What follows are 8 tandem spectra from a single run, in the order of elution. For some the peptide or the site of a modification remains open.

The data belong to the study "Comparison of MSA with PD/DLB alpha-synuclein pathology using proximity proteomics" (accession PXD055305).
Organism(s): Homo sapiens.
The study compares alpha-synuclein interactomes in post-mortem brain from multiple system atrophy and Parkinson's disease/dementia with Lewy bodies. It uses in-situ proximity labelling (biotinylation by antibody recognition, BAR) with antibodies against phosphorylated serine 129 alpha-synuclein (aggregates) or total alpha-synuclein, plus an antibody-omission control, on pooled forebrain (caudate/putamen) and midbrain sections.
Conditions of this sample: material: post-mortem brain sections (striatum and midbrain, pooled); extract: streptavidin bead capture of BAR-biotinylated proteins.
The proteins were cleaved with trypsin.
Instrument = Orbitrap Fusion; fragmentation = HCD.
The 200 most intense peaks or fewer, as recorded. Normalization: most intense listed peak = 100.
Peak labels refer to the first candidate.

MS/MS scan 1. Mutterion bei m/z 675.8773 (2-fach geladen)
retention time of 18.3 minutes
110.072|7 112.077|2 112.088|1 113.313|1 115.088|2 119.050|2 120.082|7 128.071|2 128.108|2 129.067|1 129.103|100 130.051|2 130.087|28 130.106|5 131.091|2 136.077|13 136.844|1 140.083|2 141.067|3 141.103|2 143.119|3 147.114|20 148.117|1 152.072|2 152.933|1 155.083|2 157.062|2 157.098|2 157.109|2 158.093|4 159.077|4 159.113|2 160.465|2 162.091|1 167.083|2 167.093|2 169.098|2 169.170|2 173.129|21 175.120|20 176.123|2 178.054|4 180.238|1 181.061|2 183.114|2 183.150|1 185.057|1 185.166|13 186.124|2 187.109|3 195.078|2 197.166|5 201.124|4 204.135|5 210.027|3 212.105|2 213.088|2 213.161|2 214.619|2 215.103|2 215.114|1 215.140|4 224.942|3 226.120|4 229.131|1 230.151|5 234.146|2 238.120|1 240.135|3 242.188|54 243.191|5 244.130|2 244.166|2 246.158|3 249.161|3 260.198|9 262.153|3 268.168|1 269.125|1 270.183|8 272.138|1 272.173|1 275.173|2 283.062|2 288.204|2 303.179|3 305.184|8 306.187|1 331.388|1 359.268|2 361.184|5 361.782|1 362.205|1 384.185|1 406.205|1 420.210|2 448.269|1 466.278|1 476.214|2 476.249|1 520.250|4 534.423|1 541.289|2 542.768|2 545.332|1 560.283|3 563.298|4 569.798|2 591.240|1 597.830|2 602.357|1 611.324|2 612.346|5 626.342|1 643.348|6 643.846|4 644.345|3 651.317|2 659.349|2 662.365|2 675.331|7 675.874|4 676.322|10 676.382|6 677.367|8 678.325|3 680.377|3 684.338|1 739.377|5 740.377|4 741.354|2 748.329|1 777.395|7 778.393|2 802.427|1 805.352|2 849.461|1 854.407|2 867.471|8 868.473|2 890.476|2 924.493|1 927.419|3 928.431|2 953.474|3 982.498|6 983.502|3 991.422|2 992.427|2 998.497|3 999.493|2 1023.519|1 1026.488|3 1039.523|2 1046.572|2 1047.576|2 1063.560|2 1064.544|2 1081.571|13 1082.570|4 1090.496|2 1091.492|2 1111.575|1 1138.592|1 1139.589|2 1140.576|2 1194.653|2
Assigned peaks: 147.114 = y1, 305.184 = y3, 420.210 = y4, 739.377 = y6, 867.471 = y7, 982.498 = y8, 1081.571 = y9, 541.289 = y9 2+, 1194.653 = y10, 597.830 = y10 2+, 157.098 = b1, 270.183 = b2, 466.278 = b7 2+, 1046.572 = b8, 130.087 = y1-NH3, 230.151 = y2-H2O, 361.184 = y6-H2O 2+, 849.461 = y7-H2O, 1063.560 = y9-H2O, 1064.544 = y9-NH3, 129.103 = a1, 242.188 = a2, 675.874 = p 2+, 141.067 = internal GT-H2O, 159.077 = internal GT, 185.166 = internal IV-CO, 187.109 = internal VD-CO, 213.161 = internal IV, 215.103 = internal VD, 244.130 = internal DK, 272.138 = internal RD, 448.269 = internal KYR, 563.298 = internal DKYR, 112.088 = Imm-R-NH3, 136.077 = Imm-Y, 130.106 = a1 iso1, 131.091 = y1-NH3 iso1, 148.117 = y1 iso1, 243.191 = a2 iso1, 306.187 = y3 iso1, 740.377 = y6 iso1, 868.473 = y7 iso1, 983.502 = y8 iso1, 1047.576 = b8 iso1, 1082.570 = y9 iso1
Leading candidate: (+57.02)-VIVDKYRDGTK
Chance of being right: 85%
Not ruled out: none
Modified residues: carbamidomethylation on the N-terminus
Calculated mass: 1349.7303 Da
Backbone bonds with an ion: 8 of 10
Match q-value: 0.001
Taxon: Homo sapiens
Neutral mass: 1349.740 Da

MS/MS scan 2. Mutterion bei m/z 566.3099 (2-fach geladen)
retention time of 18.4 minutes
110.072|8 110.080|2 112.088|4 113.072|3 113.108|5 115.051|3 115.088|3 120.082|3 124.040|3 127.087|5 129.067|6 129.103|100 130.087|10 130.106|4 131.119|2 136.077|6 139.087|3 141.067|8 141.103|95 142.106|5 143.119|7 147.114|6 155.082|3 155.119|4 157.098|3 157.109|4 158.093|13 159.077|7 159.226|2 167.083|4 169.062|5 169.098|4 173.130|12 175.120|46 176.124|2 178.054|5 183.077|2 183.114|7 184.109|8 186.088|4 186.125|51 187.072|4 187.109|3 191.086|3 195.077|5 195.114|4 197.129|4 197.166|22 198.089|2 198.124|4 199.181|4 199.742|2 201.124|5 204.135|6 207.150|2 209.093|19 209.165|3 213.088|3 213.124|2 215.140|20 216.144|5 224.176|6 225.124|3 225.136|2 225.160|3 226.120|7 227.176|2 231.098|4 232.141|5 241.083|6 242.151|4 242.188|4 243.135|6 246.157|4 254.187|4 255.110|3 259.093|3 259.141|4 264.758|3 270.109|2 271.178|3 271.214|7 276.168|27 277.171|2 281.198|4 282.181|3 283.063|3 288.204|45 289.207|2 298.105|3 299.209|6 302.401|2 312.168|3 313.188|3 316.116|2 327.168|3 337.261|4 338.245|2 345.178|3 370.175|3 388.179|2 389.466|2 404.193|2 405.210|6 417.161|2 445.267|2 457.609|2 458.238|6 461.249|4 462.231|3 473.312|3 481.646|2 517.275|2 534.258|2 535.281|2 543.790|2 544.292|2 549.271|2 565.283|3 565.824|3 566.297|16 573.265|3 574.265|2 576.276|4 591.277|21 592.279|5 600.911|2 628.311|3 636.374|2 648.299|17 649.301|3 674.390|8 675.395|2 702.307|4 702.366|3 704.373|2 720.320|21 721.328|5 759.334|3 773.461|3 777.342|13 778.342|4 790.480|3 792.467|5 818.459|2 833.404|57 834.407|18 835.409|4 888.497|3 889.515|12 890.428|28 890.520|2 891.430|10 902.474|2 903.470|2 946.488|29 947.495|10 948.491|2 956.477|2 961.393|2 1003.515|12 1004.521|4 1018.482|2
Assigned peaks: 175.120 = y1, 276.168 = y2, 405.210 = y3, 534.258 = y4, 591.277 = y5, 720.320 = y6, 833.404 = y7, 946.488 = y8, 186.125 = b1, 299.209 = b2, 157.109 = y1-H2O, 158.093 = y1-NH3, 259.141 = y2-NH3, 573.265 = y5-H2O, 702.307 = y6-H2O, 281.198 = b2-H2O, 282.181 = b2-NH3, 271.214 = a2, 298.105 = internal EGE-H2O, 316.116 = internal EGE, 417.161 = internal GEET, 112.088 = Imm-R-NH3, 176.124 = y1 iso1, 277.171 = y2 iso1, 574.265 = y5-H2O iso1, 592.279 = y5 iso1, 721.328 = y6 iso1, 834.407 = y7 iso1, 835.409 = y7 iso2, 947.495 = y8 iso1, 948.491 = y8 iso2
Leading candidate: (+57.02)-KLLEGEETR
Chance of being right: 25%
Not ruled out: KLLEGE(+57.02)ETR - 25%; KLLEGEE(+57.02)TR - 10%; K(+57.02)LLEGEETR - 10%
Positional isomers that this scan does not fully resolve.
Neutral mass: 1130.605 Da

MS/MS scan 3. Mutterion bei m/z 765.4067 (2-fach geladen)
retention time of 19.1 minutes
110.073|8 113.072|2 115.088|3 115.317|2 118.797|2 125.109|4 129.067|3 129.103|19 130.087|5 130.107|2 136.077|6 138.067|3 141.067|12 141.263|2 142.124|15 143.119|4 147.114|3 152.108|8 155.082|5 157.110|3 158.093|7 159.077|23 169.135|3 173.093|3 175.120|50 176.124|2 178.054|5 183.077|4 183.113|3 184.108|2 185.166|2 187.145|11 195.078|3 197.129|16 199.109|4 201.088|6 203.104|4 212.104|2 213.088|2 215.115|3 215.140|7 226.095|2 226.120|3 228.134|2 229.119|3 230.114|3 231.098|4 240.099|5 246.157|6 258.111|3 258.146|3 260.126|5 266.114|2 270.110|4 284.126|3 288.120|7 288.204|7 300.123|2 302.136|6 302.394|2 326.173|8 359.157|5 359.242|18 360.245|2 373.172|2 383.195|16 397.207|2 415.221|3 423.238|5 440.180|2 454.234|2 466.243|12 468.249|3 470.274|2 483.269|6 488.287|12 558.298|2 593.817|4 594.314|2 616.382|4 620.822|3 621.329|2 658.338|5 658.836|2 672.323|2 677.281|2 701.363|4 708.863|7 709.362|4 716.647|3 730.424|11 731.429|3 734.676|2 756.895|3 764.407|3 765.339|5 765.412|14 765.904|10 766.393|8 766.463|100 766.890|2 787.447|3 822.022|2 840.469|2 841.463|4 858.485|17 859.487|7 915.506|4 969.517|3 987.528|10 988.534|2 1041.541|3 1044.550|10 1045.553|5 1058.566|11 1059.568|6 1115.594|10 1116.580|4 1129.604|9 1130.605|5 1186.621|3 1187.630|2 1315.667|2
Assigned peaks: 175.120 = y1, 288.204 = y2, 359.242 = y3, 488.287 = y4, 616.382 = y5, 730.424 = y6, 858.485 = y7, 1044.550 = y8, 1115.594 = y9, 558.298 = y9 2+, 1186.621 = y10, 593.817 = y10 2+, 1315.667 = y11, 658.338 = y11 2+, 708.863 = y12 2+, 215.140 = b2, 415.221 = b4, 672.323 = b6, 157.110 = y1-H2O, 158.093 = y1-NH3, 470.274 = y4-H2O, 840.469 = y7-H2O, 841.463 = y7-NH3, 197.129 = b2-H2O, 326.173 = b3-H2O, 397.207 = b4-H2O, 468.249 = b5-H2O, 187.145 = a2, 756.895 = p-NH3 2+, 173.093 = internal EA-CO, 183.077 = internal EA-H2O, 201.088 = internal EA, 203.104 = internal TE-CO, 213.088 = internal TE-H2O, 230.114 = internal AE(+57.02)-CO, 231.098 = internal TE, 240.099 = internal AE(+57.02)-H2O, 258.111 = internal AE(+57.02), 258.146 = internal KE, 284.126 = internal TEA-H2O, 302.136 = internal TEA, 373.172 = internal TEAA, 176.124 = y1 iso1, 360.245 = y3 iso1, 594.314 = y10 2+ iso1, 658.836 = y11 2+ iso1, 709.362 = y12 2+ iso1, 731.429 = y6 iso1, 859.487 = y7 iso1, 1045.553 = y8 iso1, 1187.630 = y10 iso1
Leading candidate: LTEAAE(+57.02)QNKEAIR
Chance of being right: 60%
Not ruled out: LTE(+57.02)AAEQNKEAIR - 10%
Positional isomers that this scan does not fully resolve.
Neutral mass: 1528.799 Da

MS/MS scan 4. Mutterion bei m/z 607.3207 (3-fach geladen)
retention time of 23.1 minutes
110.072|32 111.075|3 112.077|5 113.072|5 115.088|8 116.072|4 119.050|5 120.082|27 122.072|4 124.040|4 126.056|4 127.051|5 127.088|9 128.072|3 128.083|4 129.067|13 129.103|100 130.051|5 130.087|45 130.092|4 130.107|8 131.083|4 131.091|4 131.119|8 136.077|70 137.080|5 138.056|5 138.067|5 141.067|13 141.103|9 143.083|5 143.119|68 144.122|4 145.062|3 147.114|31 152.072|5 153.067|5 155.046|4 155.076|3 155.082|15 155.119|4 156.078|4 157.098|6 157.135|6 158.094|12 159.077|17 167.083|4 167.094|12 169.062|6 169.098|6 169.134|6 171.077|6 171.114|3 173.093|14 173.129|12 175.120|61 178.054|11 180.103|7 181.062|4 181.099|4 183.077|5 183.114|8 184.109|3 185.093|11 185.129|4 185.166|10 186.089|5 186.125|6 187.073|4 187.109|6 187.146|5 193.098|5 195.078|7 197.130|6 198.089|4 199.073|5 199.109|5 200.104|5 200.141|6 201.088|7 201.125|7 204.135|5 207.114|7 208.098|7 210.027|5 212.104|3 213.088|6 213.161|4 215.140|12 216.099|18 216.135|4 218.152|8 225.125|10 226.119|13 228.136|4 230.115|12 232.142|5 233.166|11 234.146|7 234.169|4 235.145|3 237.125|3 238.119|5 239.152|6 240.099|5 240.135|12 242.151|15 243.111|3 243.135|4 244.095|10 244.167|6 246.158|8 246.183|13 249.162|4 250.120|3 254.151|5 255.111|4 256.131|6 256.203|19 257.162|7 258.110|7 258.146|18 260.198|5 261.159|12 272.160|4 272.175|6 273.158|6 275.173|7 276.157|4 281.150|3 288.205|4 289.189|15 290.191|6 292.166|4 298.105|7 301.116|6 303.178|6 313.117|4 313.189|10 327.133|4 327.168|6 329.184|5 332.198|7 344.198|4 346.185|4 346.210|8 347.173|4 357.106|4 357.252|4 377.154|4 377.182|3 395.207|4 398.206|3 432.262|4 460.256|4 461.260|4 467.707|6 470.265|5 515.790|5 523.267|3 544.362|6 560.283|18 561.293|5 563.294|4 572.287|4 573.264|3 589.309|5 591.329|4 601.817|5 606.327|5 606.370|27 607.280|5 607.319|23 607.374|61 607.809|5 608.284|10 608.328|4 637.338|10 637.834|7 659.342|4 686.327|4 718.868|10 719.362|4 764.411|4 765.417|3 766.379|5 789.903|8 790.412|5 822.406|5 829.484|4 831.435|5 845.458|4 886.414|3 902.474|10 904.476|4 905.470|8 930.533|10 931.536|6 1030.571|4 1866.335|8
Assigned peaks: 175.120 = y1, 544.362 = y4, 831.435 = y6, 902.474 = y7, 1030.571 = y8, 515.790 = y8 2+, 601.817 = y10 2+, 637.338 = y11 2+, 718.868 = y12 2+, 789.903 = y14 2+, 242.151 = b2, 313.189 = b3, 158.094 = y1-NH3, 225.125 = b2-NH3, 572.287 = b11-H2O 2+, 686.327 = b13-H2O 2+, 607.319 = p 3+, 136.077 = Imm-Y, 137.080 = Imm-Y iso1, 637.834 = y11 2+ iso1, 790.412 = y14 2+ iso1
Leading candidate: LQAAYAGDKAD(+57.02)DIQKR
Chance of being right: 35%
Not ruled out: LQAAYAGDKADD(+57.02)IQKR - 35%
Positional isomers that this scan does not fully resolve.
Neutral mass: 1818.940 Da

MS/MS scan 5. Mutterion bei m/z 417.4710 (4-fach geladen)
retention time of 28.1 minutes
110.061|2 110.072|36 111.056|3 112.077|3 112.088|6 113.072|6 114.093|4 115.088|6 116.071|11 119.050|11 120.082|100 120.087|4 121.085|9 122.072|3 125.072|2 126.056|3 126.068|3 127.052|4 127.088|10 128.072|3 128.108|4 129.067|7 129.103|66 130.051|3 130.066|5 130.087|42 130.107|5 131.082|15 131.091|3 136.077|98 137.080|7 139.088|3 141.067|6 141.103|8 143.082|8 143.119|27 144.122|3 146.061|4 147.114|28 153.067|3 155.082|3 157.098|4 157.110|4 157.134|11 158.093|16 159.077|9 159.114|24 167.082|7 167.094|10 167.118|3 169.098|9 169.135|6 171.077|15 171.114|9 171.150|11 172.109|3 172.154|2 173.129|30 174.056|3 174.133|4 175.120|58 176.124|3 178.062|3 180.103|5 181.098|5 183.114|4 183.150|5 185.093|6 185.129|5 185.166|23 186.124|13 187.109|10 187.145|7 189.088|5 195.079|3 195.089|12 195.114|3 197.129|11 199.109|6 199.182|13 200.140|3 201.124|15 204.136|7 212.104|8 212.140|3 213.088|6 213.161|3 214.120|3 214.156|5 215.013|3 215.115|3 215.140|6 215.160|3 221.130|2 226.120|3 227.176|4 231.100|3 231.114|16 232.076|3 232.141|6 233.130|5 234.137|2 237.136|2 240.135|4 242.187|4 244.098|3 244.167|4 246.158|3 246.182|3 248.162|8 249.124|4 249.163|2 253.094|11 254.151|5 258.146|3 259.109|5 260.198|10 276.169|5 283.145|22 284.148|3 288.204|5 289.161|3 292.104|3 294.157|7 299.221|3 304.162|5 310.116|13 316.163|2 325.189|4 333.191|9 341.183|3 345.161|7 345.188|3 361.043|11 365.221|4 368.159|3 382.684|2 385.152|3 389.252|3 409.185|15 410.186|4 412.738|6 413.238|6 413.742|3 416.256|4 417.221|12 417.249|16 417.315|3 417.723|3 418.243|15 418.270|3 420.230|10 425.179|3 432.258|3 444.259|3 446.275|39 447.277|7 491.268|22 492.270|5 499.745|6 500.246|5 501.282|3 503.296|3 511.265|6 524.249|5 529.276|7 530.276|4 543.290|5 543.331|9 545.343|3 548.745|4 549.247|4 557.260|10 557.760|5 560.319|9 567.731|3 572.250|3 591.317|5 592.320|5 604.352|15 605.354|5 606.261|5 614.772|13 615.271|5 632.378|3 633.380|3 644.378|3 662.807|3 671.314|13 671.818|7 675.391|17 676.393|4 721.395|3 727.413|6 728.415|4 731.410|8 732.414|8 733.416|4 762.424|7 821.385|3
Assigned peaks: 175.120 = y1, 304.162 = y2, 499.745 = y7 2+, 557.260 = y8 2+, 614.772 = y9 2+, 671.314 = y10 2+, 227.176 = b2, 157.110 = y1-H2O, 158.093 = y1-NH3, 548.745 = y8-NH3 2+, 606.261 = y9-NH3 2+, 662.807 = y10-NH3 2+, 199.182 = a2, 110.072 = Imm-H, 112.088 = Imm-R-NH3, 176.124 = y1 iso1, 500.246 = y7 2+ iso1, 549.247 = y8-NH3 2+ iso1, 557.760 = y8 2+ iso1, 615.271 = y9 2+ iso1, 671.818 = y10 2+ iso1
Leading candidate: ILVLDDTNHE(+57.02)RER
Chance of being right: 15%
Not ruled out: ILVLDDTNH(+57.02)ERER - 15%
Positional isomers that this scan does not fully resolve.
Neutral mass: 1665.855 Da

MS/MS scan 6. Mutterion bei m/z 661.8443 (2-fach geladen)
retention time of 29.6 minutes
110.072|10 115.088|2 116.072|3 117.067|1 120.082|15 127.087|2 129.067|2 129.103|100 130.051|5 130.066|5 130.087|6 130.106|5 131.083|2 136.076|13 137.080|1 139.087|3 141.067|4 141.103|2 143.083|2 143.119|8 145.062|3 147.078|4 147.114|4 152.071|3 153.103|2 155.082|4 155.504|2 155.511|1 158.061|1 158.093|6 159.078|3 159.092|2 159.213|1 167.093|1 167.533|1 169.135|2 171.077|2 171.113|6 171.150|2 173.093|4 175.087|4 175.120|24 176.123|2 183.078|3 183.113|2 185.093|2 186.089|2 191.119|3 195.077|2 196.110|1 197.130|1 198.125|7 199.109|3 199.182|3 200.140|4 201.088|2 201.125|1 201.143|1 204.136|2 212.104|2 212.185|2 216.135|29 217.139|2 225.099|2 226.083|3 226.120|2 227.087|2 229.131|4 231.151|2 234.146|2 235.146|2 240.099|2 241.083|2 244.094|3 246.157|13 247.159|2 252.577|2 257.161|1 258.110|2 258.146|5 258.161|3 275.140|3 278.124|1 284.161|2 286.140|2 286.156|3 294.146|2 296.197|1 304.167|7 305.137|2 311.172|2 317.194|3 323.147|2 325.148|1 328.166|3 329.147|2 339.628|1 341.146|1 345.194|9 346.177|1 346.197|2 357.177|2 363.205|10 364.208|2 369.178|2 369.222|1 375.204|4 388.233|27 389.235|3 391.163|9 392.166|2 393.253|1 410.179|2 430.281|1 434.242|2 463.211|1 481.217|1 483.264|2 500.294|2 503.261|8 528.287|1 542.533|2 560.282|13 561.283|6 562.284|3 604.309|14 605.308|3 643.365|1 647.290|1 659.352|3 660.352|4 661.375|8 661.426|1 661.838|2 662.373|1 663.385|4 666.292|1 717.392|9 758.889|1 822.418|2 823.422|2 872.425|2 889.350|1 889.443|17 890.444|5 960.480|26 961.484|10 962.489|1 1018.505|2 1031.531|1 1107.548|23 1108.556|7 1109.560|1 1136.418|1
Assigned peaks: 175.120 = y1, 246.157 = y2, 317.194 = y3, 388.233 = y4, 503.261 = y5, 604.309 = y6, 717.392 = y7, 889.443 = y8, 960.480 = y9, 1107.548 = y10, 216.135 = b2, 363.205 = b3, 434.242 = b4, 158.093 = y1-NH3, 229.131 = y2-NH3, 294.146 = y6-NH3 2+, 198.125 = b2-H2O, 199.109 = b2-NH3, 345.194 = b3-H2O, 346.177 = b3-NH3, 661.838 = p 2+, 115.088 = internal AA-CO, 143.083 = internal AA, 244.094 = internal AD(+57.02), 258.110 = internal DAA, 258.146 = internal D(+57.02)L-CO, 286.140 = internal D(+57.02)L, 329.147 = internal DAAA, 357.177 = internal AD(+57.02)L, 391.163 = internal FAD(+57.02), 120.082 = Imm-F, 176.123 = y1 iso1, 217.139 = b2 iso1, 247.159 = y2 iso1, 346.197 = b3-H2O iso1, 364.208 = b3 iso1, 389.235 = y4 iso1, 392.166 = internal FAD(+57.02) iso1, 605.308 = y6 iso1, 890.444 = y8 iso1, 961.484 = y9 iso1, 962.489 = y9 iso2, 1108.556 = y10 iso1, 1109.560 = y10 iso2
Leading candidate: SKFAD(+57.02)LTDAAAR
Chance of being right: 90%
Not ruled out: none
Modified residues: carbamidomethylation on D5
Calculated mass: 1321.6626 Da
Backbone bonds with an ion: 10 of 11
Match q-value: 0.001
Taxon: Homo sapiens
Neutral mass: 1321.674 Da

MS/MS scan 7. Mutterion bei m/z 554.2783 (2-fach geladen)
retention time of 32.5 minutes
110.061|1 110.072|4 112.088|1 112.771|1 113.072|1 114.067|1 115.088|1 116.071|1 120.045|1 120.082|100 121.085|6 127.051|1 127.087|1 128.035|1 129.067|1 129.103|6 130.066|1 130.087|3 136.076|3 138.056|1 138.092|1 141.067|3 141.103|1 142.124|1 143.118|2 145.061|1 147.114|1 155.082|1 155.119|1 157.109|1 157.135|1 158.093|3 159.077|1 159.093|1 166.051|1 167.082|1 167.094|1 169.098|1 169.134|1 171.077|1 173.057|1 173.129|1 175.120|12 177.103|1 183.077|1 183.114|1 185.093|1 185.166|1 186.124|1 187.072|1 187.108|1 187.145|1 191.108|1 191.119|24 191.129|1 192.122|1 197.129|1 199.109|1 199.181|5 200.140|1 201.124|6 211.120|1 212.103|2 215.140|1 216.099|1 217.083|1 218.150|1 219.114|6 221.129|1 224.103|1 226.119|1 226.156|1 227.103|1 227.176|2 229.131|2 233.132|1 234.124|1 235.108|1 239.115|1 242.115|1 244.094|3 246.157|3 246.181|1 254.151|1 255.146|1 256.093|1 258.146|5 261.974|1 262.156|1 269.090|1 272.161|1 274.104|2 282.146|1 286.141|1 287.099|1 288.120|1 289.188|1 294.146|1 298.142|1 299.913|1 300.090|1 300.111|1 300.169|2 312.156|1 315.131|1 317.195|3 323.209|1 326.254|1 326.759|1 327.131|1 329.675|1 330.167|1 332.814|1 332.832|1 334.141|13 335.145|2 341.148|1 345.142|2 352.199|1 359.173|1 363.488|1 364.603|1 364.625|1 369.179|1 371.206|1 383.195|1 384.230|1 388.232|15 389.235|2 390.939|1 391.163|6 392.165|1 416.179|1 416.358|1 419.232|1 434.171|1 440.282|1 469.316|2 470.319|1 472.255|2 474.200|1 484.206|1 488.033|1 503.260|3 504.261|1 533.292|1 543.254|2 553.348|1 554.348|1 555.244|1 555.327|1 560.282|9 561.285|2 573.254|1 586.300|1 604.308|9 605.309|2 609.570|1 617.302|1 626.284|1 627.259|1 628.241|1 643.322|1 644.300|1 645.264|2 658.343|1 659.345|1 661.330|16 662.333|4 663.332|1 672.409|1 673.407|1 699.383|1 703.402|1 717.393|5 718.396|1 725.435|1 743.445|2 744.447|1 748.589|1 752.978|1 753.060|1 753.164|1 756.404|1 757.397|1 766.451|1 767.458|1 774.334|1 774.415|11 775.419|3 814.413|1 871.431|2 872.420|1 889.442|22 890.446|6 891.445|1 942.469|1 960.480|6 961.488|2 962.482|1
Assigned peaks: 175.120 = y1, 246.157 = y2, 317.195 = y3, 388.232 = y4, 560.282 = y5, 661.330 = y6, 774.415 = y7, 889.442 = y8, 960.480 = y9, 219.114 = b2, 334.141 = b3, 157.109 = y1-H2O, 158.093 = y1-NH3, 229.131 = y2-NH3, 300.169 = y3-NH3, 371.206 = y4-NH3, 543.254 = y5-NH3, 643.322 = y6-H2O, 644.300 = y6-NH3, 756.404 = y7-H2O, 871.431 = y8-H2O, 872.420 = y8-NH3, 942.469 = y9-H2O, 191.119 = a2, 159.077 = internal AD-CO, 187.072 = internal AD, 187.145 = internal LT-CO, 197.129 = internal LT-H2O, 215.140 = internal LT, 216.099 = internal D(+57.02)A-CO, 244.094 = internal D(+57.02)A, 256.093 = internal TD(+57.02)-H2O, 274.104 = internal TD(+57.02), 312.156 = internal DLT-H2O, 315.131 = internal D(+57.02)AA, 327.131 = internal TD(+57.02)A-H2O, 330.167 = internal DLT, 345.142 = internal TD(+57.02)A, 416.179 = internal TD(+57.02)AA, 112.088 = Imm-R-NH3, 120.082 = Imm-F, 121.085 = Imm-F iso1, 192.122 = a2 iso1, 335.145 = b3 iso1, 389.235 = y4 iso1, 561.285 = y5 iso1, 662.333 = y6 iso1, 663.332 = y6 iso2, 775.419 = y7 iso1, 890.446 = y8 iso1, 891.445 = y8 iso2, 961.488 = y9 iso1
Leading candidate: FADLTD(+57.02)AAAR
Chance of being right: 70%
Not ruled out: none
Neutral mass: 1106.542 Da

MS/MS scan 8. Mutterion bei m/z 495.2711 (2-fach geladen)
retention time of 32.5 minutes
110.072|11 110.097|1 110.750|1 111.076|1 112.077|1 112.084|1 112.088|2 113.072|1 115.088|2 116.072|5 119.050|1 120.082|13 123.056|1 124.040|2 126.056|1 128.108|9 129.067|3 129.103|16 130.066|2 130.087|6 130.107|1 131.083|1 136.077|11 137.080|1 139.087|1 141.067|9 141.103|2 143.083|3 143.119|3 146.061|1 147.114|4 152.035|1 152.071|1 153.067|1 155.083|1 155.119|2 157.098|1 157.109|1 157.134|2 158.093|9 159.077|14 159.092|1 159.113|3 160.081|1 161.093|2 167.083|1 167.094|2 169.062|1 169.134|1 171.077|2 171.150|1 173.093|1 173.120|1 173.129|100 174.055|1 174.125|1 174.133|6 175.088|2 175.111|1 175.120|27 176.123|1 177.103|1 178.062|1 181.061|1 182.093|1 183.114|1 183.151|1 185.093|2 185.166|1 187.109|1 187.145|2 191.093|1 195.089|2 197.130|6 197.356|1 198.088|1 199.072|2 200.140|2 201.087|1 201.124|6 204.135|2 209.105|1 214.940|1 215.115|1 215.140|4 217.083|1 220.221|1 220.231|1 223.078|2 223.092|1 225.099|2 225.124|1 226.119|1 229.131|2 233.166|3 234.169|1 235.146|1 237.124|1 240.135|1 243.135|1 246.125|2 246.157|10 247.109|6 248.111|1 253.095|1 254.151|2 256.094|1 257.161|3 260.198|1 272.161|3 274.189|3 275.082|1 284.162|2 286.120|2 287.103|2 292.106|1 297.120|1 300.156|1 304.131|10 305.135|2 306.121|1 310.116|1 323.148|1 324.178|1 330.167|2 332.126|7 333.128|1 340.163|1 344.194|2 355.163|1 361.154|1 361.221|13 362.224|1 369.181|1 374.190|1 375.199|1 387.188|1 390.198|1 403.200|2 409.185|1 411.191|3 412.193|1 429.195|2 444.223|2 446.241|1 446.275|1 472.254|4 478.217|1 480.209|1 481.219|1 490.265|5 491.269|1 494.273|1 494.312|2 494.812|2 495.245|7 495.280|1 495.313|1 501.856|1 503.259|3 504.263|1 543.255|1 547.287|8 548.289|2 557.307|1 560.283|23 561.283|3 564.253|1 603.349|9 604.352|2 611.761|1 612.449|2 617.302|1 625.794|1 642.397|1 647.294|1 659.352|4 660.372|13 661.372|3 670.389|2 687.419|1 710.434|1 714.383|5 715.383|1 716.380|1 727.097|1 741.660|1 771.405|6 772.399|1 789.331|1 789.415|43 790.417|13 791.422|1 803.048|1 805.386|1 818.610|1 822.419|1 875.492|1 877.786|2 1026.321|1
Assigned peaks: 175.120 = y1, 274.189 = y2, 361.221 = y3, 490.265 = y4, 603.349 = y5, 789.415 = y6, 201.124 = b2, 387.188 = b3, 157.109 = y1-H2O, 158.093 = y1-NH3, 257.161 = y2-NH3, 344.194 = y3-NH3, 472.254 = y4-H2O, 237.124 = y4-NH3 2+, 771.405 = y6-H2O, 183.114 = b2-H2O, 369.181 = b3-H2O, 173.129 = a2, 159.113 = internal SV-CO, 187.109 = internal SV, 199.072 = internal ES-H2O, 215.140 = internal LE-CO, 217.083 = internal ES, 225.124 = internal LE-H2O, 243.135 = internal LE, 272.161 = internal IE(+57.02)-CO, 300.156 = internal IE(+57.02), 330.167 = internal LES, 112.088 = Imm-R-NH3, 174.133 = a2 iso1, 176.123 = y1 iso1, 362.224 = y3 iso1, 491.269 = y4 iso1, 604.352 = y5 iso1, 790.417 = y6 iso1, 791.422 = y6 iso2
Leading candidate: SIE(+57.02)LESVR
Chance of being right: 60%
Not ruled out: SIELE(+57.02)SVR - 10%
Positional isomers that this scan does not fully resolve.
Neutral mass: 988.528 Da